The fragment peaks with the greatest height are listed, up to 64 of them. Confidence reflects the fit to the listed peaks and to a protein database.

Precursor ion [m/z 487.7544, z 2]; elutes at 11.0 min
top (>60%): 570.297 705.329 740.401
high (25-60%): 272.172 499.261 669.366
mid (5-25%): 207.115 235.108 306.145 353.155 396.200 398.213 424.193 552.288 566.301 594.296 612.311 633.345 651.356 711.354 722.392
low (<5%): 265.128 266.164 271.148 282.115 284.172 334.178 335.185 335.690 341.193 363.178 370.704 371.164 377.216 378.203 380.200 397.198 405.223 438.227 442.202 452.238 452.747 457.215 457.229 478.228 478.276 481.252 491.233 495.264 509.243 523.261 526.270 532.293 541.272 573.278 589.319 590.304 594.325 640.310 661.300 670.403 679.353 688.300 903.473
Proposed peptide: AYAVATGGHK [99%]
PTMs: none; Chemical formula: C43H67N13O13; Precursor mass error: -4.0 ppm; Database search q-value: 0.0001; Precursor neutral mass: 973.494 Da; Order taken from the database: H9-K10
Assignments: a2 (207.115); b2 (235.108); y2 (284.172); b3 (306.145); int. YAV (334.178); y7++ (335.185); y3 (341.193); int. TGGH (353.155); y8++ (370.704); y4-H2O (380.200); y4 (398.213); y9++ (452.238); y5-H2O (481.252); y5 (499.261); y6-H2O (552.288); y6 (570.297); y7-H2O (651.356); y7 (669.366); y8-H2O (722.392); y8 (740.401); y9 (903.473)

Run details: Sample organism: Flavobacterium sp. F52. The digest was prepared with trypsin. The mass spectrometer used for acquisition was Orbitrap Fusion.